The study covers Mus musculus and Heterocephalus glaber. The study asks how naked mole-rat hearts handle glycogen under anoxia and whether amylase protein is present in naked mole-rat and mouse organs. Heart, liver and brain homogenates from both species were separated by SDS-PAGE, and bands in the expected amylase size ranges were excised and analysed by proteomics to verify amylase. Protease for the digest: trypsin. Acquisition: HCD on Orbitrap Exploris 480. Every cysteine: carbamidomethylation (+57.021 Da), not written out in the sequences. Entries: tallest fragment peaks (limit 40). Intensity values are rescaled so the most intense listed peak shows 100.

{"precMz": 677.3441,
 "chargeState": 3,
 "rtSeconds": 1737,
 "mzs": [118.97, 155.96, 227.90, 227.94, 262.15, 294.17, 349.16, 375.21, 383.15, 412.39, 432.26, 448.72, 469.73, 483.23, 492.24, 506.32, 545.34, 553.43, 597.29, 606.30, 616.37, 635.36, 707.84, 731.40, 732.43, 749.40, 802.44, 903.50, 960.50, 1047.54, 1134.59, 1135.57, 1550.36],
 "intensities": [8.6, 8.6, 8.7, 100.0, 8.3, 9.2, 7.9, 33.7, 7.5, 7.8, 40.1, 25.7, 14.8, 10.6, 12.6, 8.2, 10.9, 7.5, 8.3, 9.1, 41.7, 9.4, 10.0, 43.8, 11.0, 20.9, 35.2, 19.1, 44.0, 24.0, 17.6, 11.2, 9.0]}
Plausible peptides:
* HRLVENM[+15.9949]SSGTADALGLSR	confident
Modified residues: oxidation on M7
Calculated mass: 2029.0011 Da
Share of listed intensity explained: 66%
Backbone bonds with an ion: 14 of 18
Residues the ladder does not order: H1-R2, L3-V4, G16-L17, S18-R19
Fragment annotation:
960.50	y10+
731.40	y7+
616.37	y6+
432.26	y4+
802.44	y8+
375.21	b6++
448.72	b7++
1047.54	y11+
749.40	b6+
903.50	y9+
1134.59	y12+
492.24	b8++
545.34	y5+
483.23	b8-H2O++
707.84	b13++
635.36	b5+
294.17	b2+
262.15	y2+
506.32	b4+